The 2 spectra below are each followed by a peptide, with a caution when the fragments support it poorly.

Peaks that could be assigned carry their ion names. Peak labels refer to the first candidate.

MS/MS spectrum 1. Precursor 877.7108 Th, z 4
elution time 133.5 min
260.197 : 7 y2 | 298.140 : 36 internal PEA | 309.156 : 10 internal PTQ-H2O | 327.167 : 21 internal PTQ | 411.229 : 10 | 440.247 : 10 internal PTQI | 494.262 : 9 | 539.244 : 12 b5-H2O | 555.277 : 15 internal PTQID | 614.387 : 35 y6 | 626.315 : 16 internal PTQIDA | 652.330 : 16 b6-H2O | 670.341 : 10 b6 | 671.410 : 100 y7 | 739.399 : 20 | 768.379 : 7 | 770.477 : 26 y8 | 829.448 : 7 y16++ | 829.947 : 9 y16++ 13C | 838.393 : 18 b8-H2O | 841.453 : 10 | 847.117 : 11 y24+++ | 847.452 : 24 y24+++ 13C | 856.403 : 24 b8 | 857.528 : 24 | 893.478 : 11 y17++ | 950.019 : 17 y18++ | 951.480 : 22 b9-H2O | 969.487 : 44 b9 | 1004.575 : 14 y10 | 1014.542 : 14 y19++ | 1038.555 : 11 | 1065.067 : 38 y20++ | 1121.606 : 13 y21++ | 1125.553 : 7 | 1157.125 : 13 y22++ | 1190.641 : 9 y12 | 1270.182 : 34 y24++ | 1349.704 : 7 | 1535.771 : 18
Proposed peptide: ETPTQIDAIPEAITELQRPVDADFSVGPSGLIK 75%

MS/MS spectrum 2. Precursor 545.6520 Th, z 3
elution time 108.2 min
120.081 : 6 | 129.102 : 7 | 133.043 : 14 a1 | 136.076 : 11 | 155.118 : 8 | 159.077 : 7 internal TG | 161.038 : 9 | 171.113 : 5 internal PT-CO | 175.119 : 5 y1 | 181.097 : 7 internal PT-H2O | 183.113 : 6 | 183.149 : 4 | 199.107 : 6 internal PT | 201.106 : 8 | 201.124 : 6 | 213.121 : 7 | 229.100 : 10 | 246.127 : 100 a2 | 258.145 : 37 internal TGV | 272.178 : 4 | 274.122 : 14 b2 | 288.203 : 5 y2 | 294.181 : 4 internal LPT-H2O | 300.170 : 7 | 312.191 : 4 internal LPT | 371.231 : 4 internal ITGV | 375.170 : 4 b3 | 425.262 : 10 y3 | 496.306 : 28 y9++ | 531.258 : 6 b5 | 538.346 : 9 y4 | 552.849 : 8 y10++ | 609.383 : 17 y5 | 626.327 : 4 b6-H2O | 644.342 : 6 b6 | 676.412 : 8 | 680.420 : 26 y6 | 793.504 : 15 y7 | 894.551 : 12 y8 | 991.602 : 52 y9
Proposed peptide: C[Carbamidomethyl]ITGVLPTLAALHLR 75%

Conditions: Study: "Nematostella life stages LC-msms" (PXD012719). Source organism: Nematostella vectensis. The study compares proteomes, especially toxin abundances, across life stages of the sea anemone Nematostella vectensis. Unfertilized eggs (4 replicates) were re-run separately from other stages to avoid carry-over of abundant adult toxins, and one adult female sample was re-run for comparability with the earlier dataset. Eggs dejellied with cysteine; lysis in 8 M urea/ammonium bicarbonate, DTT/iodoacetamide, trypsin digestion, C18 StageTip desalting; nanoUHPLC 180-min gradient on 50 cm PepMap C18, Q Exactive Plus, data-dependent top-15 HCD. The digest was prepared with trypsin. The peptide ions were fragmented by HCD.